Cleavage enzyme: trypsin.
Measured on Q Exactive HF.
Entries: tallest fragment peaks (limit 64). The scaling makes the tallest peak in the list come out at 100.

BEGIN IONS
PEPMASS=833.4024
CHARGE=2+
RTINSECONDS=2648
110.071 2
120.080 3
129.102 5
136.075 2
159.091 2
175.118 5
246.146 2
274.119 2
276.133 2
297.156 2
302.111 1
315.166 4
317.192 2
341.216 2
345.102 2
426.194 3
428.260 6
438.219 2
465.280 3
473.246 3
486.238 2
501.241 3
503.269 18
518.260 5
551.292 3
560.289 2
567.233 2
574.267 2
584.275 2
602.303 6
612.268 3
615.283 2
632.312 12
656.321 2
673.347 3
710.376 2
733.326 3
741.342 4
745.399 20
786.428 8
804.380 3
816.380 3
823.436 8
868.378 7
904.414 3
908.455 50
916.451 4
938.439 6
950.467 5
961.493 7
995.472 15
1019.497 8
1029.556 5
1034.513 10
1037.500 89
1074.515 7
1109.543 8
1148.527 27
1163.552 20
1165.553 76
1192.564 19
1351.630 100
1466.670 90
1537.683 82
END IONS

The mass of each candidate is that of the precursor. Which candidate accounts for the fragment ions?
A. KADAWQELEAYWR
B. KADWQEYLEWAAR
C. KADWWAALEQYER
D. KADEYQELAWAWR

The peptide is KADWQEYLEWAAR (B).

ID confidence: 0.99
Labelled peaks:
Y immonium 136.08
W immonium 159.09
y1 175.12
internal-DW-28 274.12
b3-18 297.16
internal-DW 302.11
b3 315.17
y3 317.19
a4 473.25
y4-17 486.24
b4 501.24
y4 503.27
b5-17 612.27
y5-17 615.28
y5 632.31
y6 745.40
y7 908.46
y8-18 1019.50
b8 1034.51
y8 1037.50
y9-17 1148.53
b9 1163.55
y9 1165.55
y10 1351.63
y11 1466.67
y12 1537.68